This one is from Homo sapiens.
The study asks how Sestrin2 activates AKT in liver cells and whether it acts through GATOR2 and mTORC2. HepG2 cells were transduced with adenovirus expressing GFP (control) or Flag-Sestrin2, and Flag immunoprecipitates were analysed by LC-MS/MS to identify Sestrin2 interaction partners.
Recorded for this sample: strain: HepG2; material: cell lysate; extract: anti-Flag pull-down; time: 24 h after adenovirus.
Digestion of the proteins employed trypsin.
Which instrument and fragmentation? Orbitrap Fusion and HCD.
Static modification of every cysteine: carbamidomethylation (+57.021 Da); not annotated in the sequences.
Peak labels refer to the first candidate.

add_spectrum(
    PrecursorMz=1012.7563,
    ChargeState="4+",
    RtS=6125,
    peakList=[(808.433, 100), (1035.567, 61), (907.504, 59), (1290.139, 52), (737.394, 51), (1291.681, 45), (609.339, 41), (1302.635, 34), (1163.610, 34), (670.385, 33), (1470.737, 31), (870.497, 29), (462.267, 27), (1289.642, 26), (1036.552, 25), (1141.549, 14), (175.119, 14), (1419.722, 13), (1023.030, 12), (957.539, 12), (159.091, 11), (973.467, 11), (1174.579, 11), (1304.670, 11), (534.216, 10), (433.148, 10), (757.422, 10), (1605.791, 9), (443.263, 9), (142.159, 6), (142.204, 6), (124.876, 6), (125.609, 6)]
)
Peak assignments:
| m/z | ion |
|---|---|
| 808.433 | y7 |
| 1035.567 | y9 |
| 907.504 | y8 |
| 1290.139 | y22(2+) iso1 |
| 737.394 | y6 |
| 1291.681 | y11 |
| 609.339 | y5 |
| 1302.635 | b12 |
| 1163.610 | y10 |
| 670.385 | b6 |
| 1470.737 | b14 |
| 870.497 | b8 |
| 462.267 | y4 |
| 1289.642 | y22(2+) |
| 175.119 | y1 |
| 1419.722 | y12 |
| 1023.030 | y17(2+) |
| 957.539 | b9 |
| 159.091 | immonium W |
| 1174.579 | b11 |
| 534.216 | internal PEGYS |
| 433.148 | internal SGCQ |
| 757.422 | b7 |
| 1605.791 | y13 |
| 443.263 | b4 |
Best match: KQSVNISLSGCQPAPEGYSPTLQWQQQQVAQFSTVR (99%)
Formula: C176H275N51O57S | Monoisotopic mass: 4046.9909 Da | Precursor mass error: +1.3 ppm | Intensity explained: 90% | Backbone bonds with an ion: 20 of 35 | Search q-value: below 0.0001 | From protein: Gem-associated protein 2 (GEMIN2, O14893) | Residues: 79-114 | Observed mass: 4046.996 Da | Stretches of unproven order: K1-V4, N5-I6, G10-C11, P13-A14, P15-S19, P20-Q23, S33-V35